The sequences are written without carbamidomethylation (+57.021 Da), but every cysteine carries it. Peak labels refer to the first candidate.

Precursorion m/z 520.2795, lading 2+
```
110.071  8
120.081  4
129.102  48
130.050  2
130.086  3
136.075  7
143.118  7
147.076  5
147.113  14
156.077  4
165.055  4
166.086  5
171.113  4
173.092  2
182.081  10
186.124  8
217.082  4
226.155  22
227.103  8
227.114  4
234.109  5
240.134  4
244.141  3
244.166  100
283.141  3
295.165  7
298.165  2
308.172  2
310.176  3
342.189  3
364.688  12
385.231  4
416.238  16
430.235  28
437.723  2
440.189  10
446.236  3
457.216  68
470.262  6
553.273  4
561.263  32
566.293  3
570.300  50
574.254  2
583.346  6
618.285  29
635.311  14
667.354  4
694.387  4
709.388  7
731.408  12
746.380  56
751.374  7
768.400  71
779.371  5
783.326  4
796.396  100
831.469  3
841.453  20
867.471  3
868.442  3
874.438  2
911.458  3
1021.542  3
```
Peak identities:
- 147.113: y1 +K
- 244.166: y2 +P
- 470.262: y4 +PE
- 583.346: y5 +L
- 342.189: b3 +RGQ
- 457.216: b4 +D
- 570.300: b5 +L
- 667.354: b6 +P
- 796.396: b7 +E
- 129.102: y1-H2O
- 130.086: y1-NH3
- 226.155: y2-H2O
- 440.189: b4-NH3
- 553.273: b5-NH3
- 779.371: b7-NH3
- 768.400: a7
- 227.103: internal PE
Best hit: RGQDLPEPK
Estimated confidence: secure, 99%
Mods: none; Chemical formula: C44H74N14O15; Mass error: -1.3 ppm; Explained intensity: 58%; Taxon: Caenorhabditis elegans; Measured neutral mass: 1038.544 Da; Cleavage: one end was not made by the enzyme

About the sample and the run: Sample species: Caenorhabditis elegans. The sample: strain: syp-4::ha(ie29); gfp::cosa-1(meIs8); genotype: HA-tagged SYP-4, GFP-tagged COSA-1; material: meiotic nuclei from germline; time: young adult (48 hours after L1); medium: peptone-enriched nematode growth medium with E. coli OP50; treatment: bait: anti-HA antibody (SYP-4::HA); extract: anti-HA immunoprecipitation, in-gel digestion. Proteins were cut into peptides with chymotrypsin.